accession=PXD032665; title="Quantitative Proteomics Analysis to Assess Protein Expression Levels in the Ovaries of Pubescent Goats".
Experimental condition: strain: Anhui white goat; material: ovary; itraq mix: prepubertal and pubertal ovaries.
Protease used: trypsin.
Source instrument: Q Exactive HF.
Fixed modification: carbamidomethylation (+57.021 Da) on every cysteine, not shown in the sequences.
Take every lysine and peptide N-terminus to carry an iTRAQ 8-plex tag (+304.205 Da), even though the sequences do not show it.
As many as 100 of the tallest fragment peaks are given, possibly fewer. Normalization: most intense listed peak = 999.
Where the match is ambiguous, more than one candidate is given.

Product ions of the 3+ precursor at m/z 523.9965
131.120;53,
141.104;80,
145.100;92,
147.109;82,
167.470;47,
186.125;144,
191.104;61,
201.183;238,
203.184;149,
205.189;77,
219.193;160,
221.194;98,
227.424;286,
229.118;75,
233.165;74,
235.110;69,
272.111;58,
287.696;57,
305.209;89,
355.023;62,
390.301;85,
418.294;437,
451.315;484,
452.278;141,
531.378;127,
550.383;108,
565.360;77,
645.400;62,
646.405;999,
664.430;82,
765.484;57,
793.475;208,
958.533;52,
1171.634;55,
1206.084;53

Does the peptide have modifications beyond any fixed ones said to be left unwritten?
No.

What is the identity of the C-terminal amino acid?
Lysine (K).

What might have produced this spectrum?
LLDFLNVK
P(correct): 99%

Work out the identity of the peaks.
y(1) at 451.315 | y(2) at 550.383 | y(3) at 664.430 | b(1) at 418.294 | b(2) at 531.378 | b(3) at 646.405 | b(4) at 793.475 | a(1) at 390.301 | LD internal at 229.118 | whole tag at 305.209

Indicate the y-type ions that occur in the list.
y1, y2 and y3.

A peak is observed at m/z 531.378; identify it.
The annotation at m/z 531.378 is b(2), which stands for the first 2 residues (LL), charge 1+.

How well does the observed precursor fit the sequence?
Calc. m/z 523.9990, error -4.8 ppm.

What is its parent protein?
FAM69 protein-kinase domain-containing protein (A0A8C2QSD8), residues 82 to 89 (not unique: other genes encoding it, 1).